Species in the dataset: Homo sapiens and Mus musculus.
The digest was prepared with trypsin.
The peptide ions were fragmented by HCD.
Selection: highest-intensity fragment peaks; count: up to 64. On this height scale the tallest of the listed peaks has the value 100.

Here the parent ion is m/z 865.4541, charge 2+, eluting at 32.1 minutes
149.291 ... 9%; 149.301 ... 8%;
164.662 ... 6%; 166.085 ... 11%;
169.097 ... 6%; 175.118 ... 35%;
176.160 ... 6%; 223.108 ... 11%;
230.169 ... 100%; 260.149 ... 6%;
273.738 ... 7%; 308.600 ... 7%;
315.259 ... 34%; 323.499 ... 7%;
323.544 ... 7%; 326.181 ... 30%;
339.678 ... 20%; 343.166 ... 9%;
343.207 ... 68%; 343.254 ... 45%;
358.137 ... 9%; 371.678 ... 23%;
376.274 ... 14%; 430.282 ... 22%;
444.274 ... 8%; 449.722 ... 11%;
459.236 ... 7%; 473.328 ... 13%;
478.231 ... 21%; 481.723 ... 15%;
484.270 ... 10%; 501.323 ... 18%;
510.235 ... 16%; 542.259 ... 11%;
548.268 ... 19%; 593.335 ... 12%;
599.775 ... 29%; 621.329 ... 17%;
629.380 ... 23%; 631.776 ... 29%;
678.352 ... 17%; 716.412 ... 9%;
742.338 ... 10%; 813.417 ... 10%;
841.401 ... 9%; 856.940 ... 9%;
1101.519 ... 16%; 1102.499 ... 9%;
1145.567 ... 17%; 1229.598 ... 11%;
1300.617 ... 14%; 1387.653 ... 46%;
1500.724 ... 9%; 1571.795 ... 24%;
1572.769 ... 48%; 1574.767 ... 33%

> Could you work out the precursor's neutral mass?
1728.894 Da, obtained as 2 × (m/z − 1.00728).

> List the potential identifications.
(tmt)-LSAQSNSNNIEPAR
Probability: 99%

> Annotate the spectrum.
175.12 = y1+ | 343.21 = y3+ | 813.42 = y7+ | 1101.52 = y10+ | 1229.60 = y11+ | 1300.62 = y12+ | 1387.65 = y13+ | 343.25 = b1+ | 430.28 = b2+ | 501.32 = b3+ | 629.38 = b4+ | 716.41 = b5+ | 1145.57 = b9+ | 326.18 = y3-NH3+ | 542.26 = y10-H2O++ | 315.26 = a1+ | 473.33 = a3+ | 856.94 = precursor-NH3++ | 169.10 = int. PA | 230.17 = whole tag

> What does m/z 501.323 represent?
For m/z 501.323, the assignment is b3+: the first 3 residues (LSA), charge 1+.

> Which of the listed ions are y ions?
y1, y3, y7, y10, y11, y12 and y13.

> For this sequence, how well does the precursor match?
The deviation from the calculated m/z of 865.4552 is -1.2 ppm.